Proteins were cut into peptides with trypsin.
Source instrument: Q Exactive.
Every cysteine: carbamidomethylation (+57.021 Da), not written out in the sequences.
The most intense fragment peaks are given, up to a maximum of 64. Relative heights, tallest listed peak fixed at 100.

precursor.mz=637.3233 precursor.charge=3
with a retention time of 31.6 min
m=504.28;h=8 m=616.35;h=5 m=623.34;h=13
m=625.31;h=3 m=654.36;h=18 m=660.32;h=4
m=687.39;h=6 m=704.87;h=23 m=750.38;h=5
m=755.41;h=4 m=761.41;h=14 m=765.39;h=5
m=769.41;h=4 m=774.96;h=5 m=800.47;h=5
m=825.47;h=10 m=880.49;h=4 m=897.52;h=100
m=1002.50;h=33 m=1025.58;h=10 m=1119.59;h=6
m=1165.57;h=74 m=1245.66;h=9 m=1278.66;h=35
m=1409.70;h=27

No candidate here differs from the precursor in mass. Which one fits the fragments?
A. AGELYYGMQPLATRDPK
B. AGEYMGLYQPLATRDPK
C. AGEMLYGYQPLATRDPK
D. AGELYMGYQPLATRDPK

C: AGEMLYGYQPLATRDPK. Count the b and y ions that match: 5 for A, 5 for B, 9 for C and 7 for D.

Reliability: 99%
Peaks accounted for: 504.28: y9-H2O^2, 616.35: y5, 623.34: y11^2, 654.36: int PLATRD, 687.39: y6, 704.87: y12^2, 761.41: y13^2, 800.47: y7, 880.49: y8-NH3, 897.52: y8, 1025.58: y9, 1245.66: y11